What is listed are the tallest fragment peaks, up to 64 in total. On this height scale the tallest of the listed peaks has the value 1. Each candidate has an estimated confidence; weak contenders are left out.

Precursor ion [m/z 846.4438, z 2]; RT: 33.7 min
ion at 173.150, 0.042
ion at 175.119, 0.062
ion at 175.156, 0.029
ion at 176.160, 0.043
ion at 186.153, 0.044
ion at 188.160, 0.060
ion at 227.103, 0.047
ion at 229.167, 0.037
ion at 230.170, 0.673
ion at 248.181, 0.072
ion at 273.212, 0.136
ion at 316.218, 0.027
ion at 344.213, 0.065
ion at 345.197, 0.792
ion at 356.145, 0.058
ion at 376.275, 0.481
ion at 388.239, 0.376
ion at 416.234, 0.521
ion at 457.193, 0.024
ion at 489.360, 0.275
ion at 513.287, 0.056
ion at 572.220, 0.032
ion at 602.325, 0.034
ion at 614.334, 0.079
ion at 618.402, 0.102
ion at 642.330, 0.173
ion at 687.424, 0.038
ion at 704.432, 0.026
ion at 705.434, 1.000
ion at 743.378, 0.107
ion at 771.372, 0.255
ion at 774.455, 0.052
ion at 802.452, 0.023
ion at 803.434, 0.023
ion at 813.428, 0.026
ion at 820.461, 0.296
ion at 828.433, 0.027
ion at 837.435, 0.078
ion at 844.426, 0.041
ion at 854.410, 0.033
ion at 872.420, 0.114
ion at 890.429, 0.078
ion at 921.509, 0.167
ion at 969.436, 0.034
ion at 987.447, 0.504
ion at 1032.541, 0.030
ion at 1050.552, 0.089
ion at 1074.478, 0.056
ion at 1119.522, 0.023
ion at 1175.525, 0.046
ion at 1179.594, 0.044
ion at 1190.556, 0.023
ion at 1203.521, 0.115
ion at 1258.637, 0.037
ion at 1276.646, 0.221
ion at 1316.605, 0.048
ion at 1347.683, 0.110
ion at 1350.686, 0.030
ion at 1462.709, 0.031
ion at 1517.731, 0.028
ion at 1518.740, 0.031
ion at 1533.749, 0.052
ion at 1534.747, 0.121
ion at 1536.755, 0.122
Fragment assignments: y1 at 376.275, y2 at 489.360, y3 at 618.402, y4 at 705.434, y5 at 820.461, y6 at 921.509, y7 at 1050.552, y8 at 1179.594, y9 at 1276.646, y10 at 1347.683, b1 at 345.197, b2 at 416.234, b3 at 513.287, b4 at 642.330, b5 at 771.372, b6 at 872.420, b7 at 987.447, b8 at 1074.478, b9 at 1203.521, b10 at 1316.605, y4-H2O at 687.424, y5-H2O at 802.452, y5-NH3 at 803.434, y7-H2O at 1032.541, y9-H2O at 1258.637, b6-H2O at 854.410, b7-H2O at 969.436, a2 at 388.239, a4 at 614.334, a5 at 743.378, a6 at 844.426, a9 at 1175.525, precursor-H2O++ at 837.435, internal-PE at 227.103, internal-PEE at 356.145, internal-PEET at 457.193, internal-PEETD at 572.220, tag ion at 230.170
Rank 1: [TMT6plex]-DAPEETDSEIK[TMT6plex] [99%]
PTMs: a TMT 6/10/11-plex tag on the N-terminus and a TMT 6/10/11-plex tag on K11 | Elemental formula: C66[13C]8H120N14[15N]2O28 | Monoisotopic mass: 1690.8667 Da | Precursor error: +3.7 ppm | Cleavages seen: 10 of 10 | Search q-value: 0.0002 | Protein match: Titin (sls, Q9I7U4) | Location: 15128-15138 | Measured neutral mass: 1690.873 Da

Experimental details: Taxon: Drosophila melanogaster. The protein sample was treated with trypsin for digestion. MS2 spectra: HCD, acquired on Orbitrap Fusion.